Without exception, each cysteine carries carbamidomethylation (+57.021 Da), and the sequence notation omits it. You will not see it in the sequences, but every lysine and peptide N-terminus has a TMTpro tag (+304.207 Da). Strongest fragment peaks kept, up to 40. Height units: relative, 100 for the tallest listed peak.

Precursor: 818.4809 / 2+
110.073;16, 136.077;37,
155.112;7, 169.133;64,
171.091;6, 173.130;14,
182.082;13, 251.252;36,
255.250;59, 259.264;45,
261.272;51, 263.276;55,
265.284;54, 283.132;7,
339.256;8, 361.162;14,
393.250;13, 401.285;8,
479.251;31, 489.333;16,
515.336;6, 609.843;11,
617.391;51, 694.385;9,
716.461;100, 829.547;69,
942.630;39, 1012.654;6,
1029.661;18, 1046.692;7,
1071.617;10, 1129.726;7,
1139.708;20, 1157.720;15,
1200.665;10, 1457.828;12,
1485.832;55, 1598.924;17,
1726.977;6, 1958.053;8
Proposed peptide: ALQVILSQPVTY
Probability correct: 99%
Lower-ranked matches: none
Matched intensity: 41%; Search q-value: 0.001; Precursor neutral mass: 1634.947 Da; Termini: one end was not made by the enzyme; Residues the ladder does not order: A1-L2, P9-V10
Peak assignments: immonium Y at 136.077 | y1 at 182.082 | y2 at 283.132 | y4 at 479.251 | b2 at 489.333 | b3 at 617.391 | b4 at 716.461 | b5 at 829.547 | b6 at 942.630 | b7 at 1029.661 | a8 at 1129.726 | b8-H2O at 1139.708 | b8 at 1157.720

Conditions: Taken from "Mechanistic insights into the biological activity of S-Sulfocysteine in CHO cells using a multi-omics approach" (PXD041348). Biological source: Cricetulus griseus. Recorded for this sample: run type: fraction series; strain: CHO-K1 GS; material: cells; extract: tryptic peptides, high pH reversed-phase fraction; fraction: fraction 4. The protein sample was treated with trypsin for digestion. The measurements were made on timsTOF Pro.